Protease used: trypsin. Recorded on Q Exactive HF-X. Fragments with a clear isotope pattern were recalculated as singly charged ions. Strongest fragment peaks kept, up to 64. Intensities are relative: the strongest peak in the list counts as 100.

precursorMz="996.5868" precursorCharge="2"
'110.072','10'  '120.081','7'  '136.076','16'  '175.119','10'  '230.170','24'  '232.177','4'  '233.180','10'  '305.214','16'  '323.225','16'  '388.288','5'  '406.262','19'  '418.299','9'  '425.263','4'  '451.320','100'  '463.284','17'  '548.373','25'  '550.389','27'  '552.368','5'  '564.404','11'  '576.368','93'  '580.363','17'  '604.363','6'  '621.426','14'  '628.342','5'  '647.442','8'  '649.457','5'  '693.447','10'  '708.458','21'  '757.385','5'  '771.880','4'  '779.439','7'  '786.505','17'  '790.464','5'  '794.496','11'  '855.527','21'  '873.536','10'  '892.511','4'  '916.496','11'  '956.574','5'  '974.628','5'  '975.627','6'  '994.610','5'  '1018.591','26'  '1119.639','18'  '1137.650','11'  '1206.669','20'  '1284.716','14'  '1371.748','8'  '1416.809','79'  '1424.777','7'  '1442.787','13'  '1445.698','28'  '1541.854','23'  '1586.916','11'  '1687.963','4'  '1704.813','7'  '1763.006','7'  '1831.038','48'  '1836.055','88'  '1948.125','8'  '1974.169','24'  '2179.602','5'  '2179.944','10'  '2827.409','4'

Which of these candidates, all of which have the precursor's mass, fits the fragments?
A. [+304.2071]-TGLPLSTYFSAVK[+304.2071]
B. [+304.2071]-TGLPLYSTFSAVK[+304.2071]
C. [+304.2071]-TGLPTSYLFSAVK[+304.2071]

Best fit: A
Per candidate, the matched b and y ions number 20 for A, 18 for B and 15 for C.

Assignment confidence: 99%
Fragment annotation:
| m/z | ion |
|---|---|
| 451.320 | y(1)+ |
| 550.389 | y(2)+ |
| 621.426 | y(3)+ |
| 708.458 | y(4)+ |
| 855.527 | y(5)+ |
| 1018.591 | y(6)+ |
| 1119.639 | y(7)+ |
| 1206.669 | y(8)+ |
| 1416.809 | y(10)+ |
| 1586.916 | y(12)+ |
| 406.262 | b(1)+ |
| 463.284 | b(2)+ |
| 576.368 | b(3)+ |
| 786.505 | b(5)+ |
| 873.536 | b(6)+ |
| 1137.650 | b(8)+ |
| 1284.716 | b(9)+ |
| 1371.748 | b(10)+ |
| 1442.787 | b(11)+ |
| 1541.854 | b(12)+ |
| 956.574 | b(7)-H2O+ |
| 1424.777 | b(11)-H2O+ |
| 548.373 | a(3)+ |
| 120.081 | imm. F |
| 136.076 | imm. Y |
| 305.214 | cleaved tag |